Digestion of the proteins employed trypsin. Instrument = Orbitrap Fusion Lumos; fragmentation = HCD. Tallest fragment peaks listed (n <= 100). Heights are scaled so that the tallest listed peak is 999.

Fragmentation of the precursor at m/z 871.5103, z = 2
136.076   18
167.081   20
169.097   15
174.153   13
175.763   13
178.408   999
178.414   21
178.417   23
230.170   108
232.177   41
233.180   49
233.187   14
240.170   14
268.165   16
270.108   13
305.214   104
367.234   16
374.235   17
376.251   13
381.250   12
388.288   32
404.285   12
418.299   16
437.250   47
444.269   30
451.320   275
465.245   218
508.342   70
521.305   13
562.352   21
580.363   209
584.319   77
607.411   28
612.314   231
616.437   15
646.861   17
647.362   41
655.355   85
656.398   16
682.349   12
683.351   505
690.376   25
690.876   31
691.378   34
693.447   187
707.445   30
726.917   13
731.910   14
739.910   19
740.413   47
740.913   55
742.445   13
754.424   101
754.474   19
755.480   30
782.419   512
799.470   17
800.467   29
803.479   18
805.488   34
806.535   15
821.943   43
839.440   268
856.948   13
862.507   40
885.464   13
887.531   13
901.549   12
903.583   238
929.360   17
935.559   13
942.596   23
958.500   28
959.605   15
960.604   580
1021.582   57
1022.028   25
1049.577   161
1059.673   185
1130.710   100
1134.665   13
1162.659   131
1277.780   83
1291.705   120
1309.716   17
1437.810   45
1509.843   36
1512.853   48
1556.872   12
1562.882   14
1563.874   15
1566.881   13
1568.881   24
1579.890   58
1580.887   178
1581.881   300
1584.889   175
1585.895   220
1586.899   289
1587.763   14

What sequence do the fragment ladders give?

Given a precursor m/z of 871.5103 and a charge of 2+, the neutral mass equals 1741.006 Da.

Starting from water plus a proton (19.018), the y series reads from the C-terminus:
y1 451.320: +432.302 = K(+304.21)
y2 580.363: +129.043 = E
y3 693.447: +113.084 = L/I
y4 806.535: +113.088 = L/I
y5 903.583: +97.048 = P
y6 960.604: +57.021 = G
y7 1059.673: +99.069 = V
y8 1130.710: +71.037 = A
y9 1277.780: +147.070 = F
Subtract the last y ion from the whole peptide (MH+): 464.23 = C(+57.02) with the terminal +304.21

b series, reading in from the N-terminus, initial value a proton (1.007):
b1 465.245: +464.238 = C(+57.02) with the terminal +304.21
b2 612.314: +147.069 = F
b3 683.351: +71.037 = A
b4 782.419: +99.068 = V
b5 839.440: +57.021 = G
b7 1049.577: +210.137 = tentatively L/I + P, order unknown
b8 1162.659: +113.082 = L/I
b9 1291.705: +129.046 = E
Last b ion to MH+ minus water: 432.30 = K(+304.21)

Record: peptide (+304.21)-C(+57.02)FAVGPIIEK(+304.21), matched; mass 1741.009 Da, calculated. The mass differences alone cannot distinguish L from I.

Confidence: very high, 99%
Matched peaks: 268.165 [internal-GPI], 305.214 [intact tag], 367.234 [internal-VGPI], 381.250 [internal-GPII], 437.250 [a1+], 451.320 [y1+], 465.245 [b1+], 562.352 [y2-H2O+], 580.363 [y2+], 584.319 [a2+], 612.314 [b2+], 655.355 [a3+], 683.351 [b3+], 693.447 [y3+], 754.424 [a4+], 782.419 [b4+], 806.535 [y4+], 839.440 [b5+], 862.507 [prec-H2O++], 903.583 [y5+], 942.596 [y6-H2O+], 960.604 [y6+], 1021.582 [a7+], 1049.577 [b7+], 1059.673 [y7+], 1130.710 [y8+], 1134.665 [a8+], 1162.659 [b8+], 1277.780 [y9+], 1291.705 [b9+]